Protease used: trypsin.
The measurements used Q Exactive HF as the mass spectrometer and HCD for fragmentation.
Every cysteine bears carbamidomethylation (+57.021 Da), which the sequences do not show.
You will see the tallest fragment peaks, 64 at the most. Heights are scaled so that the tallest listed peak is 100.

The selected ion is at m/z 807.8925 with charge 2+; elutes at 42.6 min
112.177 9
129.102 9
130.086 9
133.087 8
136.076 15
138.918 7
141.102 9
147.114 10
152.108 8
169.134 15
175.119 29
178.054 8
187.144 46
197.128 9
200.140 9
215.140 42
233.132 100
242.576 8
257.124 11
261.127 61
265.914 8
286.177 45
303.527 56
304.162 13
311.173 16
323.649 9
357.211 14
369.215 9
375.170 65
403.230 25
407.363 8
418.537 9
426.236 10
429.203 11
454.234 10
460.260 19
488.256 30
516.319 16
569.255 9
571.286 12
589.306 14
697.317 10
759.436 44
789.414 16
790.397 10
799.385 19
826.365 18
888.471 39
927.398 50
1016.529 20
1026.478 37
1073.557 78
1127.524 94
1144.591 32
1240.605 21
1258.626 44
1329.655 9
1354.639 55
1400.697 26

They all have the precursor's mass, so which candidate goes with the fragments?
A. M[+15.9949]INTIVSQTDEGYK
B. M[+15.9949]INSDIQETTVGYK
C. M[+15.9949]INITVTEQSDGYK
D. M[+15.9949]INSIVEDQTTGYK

C, that is, M[+15.9949]INITVTEQSDGYK. A count of matched b and y ions gives 8 for A, 5 for B, 14 for C and 5 for D.

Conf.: high, 99%
Labelled peaks:
147.114 → y1
569.255 → y5
697.317 → y6
826.365 → y7
927.398 → y8
1026.478 → y9
1127.524 → y10
1240.605 → y11
1354.639 → y12
261.127 → b2
375.170 → b3
488.256 → b4
589.306 → b5
789.414 → b7
129.102 → y1-18
130.086 → y1-17
197.128 → b2-64
311.173 → b3-64
571.286 → b5-18
233.132 → a2
460.260 → a4
799.385 → precursor-17(2+)
136.076 → Imm-Y
Likely co-fragmented peptide: TIAANAGQEGSVIVER, charge 2, m/z 807.92; its peaks: y1 175.119, b2 215.140, b3 286.177, y2 304.162, b4 357.211, y3 403.230, y7 759.436, y10 1073.557, y11 1144.591